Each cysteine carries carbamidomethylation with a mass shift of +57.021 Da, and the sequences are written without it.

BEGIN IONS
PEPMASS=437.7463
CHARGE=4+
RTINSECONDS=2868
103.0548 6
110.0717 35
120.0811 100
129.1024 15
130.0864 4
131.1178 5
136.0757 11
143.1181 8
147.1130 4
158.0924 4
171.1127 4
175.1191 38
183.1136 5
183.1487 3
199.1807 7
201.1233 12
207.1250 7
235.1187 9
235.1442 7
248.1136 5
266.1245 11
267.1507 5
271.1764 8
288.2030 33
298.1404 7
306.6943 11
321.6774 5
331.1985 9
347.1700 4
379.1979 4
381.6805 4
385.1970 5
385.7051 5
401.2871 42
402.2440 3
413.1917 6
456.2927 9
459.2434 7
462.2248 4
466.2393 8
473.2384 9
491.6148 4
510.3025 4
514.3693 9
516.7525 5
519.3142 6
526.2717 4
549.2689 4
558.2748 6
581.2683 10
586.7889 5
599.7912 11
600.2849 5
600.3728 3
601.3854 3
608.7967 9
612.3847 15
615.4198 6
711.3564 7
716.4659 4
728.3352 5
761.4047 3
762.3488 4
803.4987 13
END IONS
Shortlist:
1) FGAHLGQPHSTTIIIR (prob. 0.99)
Monoisotopic mass: 1746.9529 Da
Matched intensity: 63%
Bonds covered: 11 of 15
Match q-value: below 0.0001
Protein: Integrin beta-4 (ITGB4, P16144)
Residues: 1088-1103
Organism: Homo sapiens
Residues whose order the peaks leave open: F1-A3, G6-Q7, P8-H9
Assignments: {"110.0717": "imm H", "120.0811": "imm F", "143.1181": "internal LG-CO", "158.0924": "y(1)-NH3", "171.1127": "internal LG", "175.1191": "y(1)", "207.1250": "internal PH-CO", "235.1187": "internal PH", "266.1245": "internal GAH", "271.1764": "y(2)-NH3", "288.2030": "y(2)", "385.1970": "a(4)", "401.2871": "y(3)", "413.1917": "b(4)", "473.2384": "b(9)²⁺", "491.6148": "y(13)³⁺", "510.3025": "y(9)-H2O²⁺", "514.3693": "y(4)", "516.7525": "b(10)²⁺", "519.3142": "y(9)²⁺", "526.2717": "b(5)", "558.2748": "b(11)-H2O²⁺", "608.7967": "b(12)-H2O²⁺", "615.4198": "y(5)", "711.3564": "b(7)", "716.4659": "y(6)", "803.4987": "y(7)"}

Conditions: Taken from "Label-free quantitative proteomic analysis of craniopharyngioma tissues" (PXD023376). The specimen is from Homo sapiens. Conditions of this sample: material: tumor tissue; clinical group: adamantinomatous craniopharyngioma. The proteins underwent trypsin digestion. Tandem mass spectra were obtained on Q Exactive Plus by means of HCD fragmentation.